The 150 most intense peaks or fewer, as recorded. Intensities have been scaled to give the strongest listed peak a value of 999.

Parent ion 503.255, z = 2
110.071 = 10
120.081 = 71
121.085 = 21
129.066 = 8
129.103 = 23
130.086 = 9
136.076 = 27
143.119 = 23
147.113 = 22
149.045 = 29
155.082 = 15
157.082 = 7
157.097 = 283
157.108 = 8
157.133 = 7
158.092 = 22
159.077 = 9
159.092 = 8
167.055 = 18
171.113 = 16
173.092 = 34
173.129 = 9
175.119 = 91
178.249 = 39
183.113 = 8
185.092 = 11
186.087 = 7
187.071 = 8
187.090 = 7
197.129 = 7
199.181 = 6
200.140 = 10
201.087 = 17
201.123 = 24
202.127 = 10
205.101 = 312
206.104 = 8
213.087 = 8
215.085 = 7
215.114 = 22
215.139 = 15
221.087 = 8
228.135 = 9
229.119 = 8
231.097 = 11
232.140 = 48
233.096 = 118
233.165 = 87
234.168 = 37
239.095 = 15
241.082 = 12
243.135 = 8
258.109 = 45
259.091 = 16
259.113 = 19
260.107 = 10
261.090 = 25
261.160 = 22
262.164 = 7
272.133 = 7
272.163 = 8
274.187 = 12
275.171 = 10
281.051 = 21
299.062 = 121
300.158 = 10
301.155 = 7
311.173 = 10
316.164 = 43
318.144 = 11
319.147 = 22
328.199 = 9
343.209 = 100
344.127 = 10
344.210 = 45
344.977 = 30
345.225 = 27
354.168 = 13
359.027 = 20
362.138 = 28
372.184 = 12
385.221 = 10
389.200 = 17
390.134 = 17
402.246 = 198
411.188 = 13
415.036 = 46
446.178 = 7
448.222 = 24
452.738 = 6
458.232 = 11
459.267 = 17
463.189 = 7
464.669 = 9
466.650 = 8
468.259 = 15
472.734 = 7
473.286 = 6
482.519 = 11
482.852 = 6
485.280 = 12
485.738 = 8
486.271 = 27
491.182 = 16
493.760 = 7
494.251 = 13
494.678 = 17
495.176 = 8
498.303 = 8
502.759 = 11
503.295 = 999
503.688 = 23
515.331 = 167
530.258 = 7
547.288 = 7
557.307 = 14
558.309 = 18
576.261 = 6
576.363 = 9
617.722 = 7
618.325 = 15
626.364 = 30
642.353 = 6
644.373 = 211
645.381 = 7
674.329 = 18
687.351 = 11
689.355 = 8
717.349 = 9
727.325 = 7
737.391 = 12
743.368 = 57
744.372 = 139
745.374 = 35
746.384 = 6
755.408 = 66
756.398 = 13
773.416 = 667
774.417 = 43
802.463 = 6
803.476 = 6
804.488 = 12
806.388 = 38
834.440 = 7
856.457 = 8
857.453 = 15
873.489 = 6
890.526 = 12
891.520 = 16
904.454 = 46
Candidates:
#1 TMEELGIGR	99%
Molecular formula: C41H72N12O15S; Theoretical neutral mass: 1004.4961 Da; Explained intensity: 41%; Neutral mass: 1004.495 Da; Order not shown by the fragments: none
Identified fragments:
773.416 → y7+
205.101 → a2+
644.373 → y6+
402.246 → y4+
515.331 → y5+
233.096 → b2+
175.119 → y1+
755.408 → y7-H2O+
232.140 → y2+
904.454 → y8+
774.417 → y7+ M+1
626.364 → y6-H2O+
362.138 → b3+
345.225 → y3+
261.090 → internal ME
143.119 → internal LG-CO
158.092 → y1-NH3+
215.114 → y2-NH3+
390.134 → internal MEE
171.113 → internal LG
259.091 → internal EE
491.182 → b4+
215.139 → internal EL-CO
494.251 → prec-H2O++
241.082 → internal EE-H2O
231.097 → internal EE-CO
385.221 → y4-NH3+
300.158 → internal ELG
344.127 → b3-H2O+
328.199 → y3-NH3+
228.135 → internal GIG
157.108 → y1-H2O+
498.303 → y5-NH3+
243.135 → internal EL
206.104 → a2+ M+1
215.085 → b2-H2O+
463.189 → a4+
645.381 → y6+ M+1

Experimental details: The sample was prepared from Moorella thermoacetica ATCC 39073. The sample: strain: ATCC 39073. Digestion enzyme: trypsin. The spectra come from Orbitrap Fusion Lumos, and fragmentation was by HCD.